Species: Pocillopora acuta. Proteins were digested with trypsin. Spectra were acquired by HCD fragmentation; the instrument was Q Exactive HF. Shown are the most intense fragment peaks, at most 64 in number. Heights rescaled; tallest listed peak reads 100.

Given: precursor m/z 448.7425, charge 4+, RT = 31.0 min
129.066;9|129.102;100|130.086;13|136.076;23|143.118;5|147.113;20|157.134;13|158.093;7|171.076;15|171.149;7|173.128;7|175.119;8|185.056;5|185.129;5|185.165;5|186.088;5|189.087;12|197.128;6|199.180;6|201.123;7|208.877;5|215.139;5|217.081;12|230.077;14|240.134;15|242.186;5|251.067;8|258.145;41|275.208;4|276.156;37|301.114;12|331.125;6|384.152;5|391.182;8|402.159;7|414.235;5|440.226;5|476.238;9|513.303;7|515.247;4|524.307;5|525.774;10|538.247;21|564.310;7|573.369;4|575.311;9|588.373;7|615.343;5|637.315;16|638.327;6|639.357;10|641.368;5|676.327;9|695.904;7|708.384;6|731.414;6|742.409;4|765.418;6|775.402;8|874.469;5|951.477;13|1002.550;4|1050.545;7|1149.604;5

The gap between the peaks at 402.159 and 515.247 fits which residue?
It works out to 113.088, which fits leucine or isoleucine (L/I) (residue mass 113.084).

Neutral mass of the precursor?
Multiplying (m/z − 1.00728) by 4 gives a neutral mass of 1790.941 Da.

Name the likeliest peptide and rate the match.
TDNALKVVGEKVFDEK
Certainty: confident

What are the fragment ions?
129.102 (y1-H2O), 258.145 (y2-H2O), 276.156 (y2), 538.247 (y4), 147.113 (y1), 637.315 (y5), 230.077 (internal DN), 951.477 (y8), 130.086 (y1-NH3), 157.134 (internal AL-CO), 217.081 (b2), 189.087 (a2), 301.114 (internal DNA), 639.357 (y11++), 525.774 (y9++), 575.311 (y10++), 476.238 (y8++), 391.182 (y3), 402.159 (b4), 564.310 (y15+++), 158.093 (internal NA-CO), 1050.545 (y9), 695.904 (y12++), 731.414 (y13++), 331.125 (b3), 765.418 (y6), 414.235 (internal VGEK), 185.129 (internal AL), 384.152 (b4-H2O), 1149.604 (y10), 186.088 (internal NA), 242.186 (internal LK), 515.247 (b5), 742.409 (b7)

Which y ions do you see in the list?
y1, y2, y3, y4, y5, y6, y8, y9, y10, y11, y12, y13 and y15.

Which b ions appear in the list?
b2, b3, b4, b5 and b7.

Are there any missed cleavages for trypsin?
n = 2; after K6 and K11.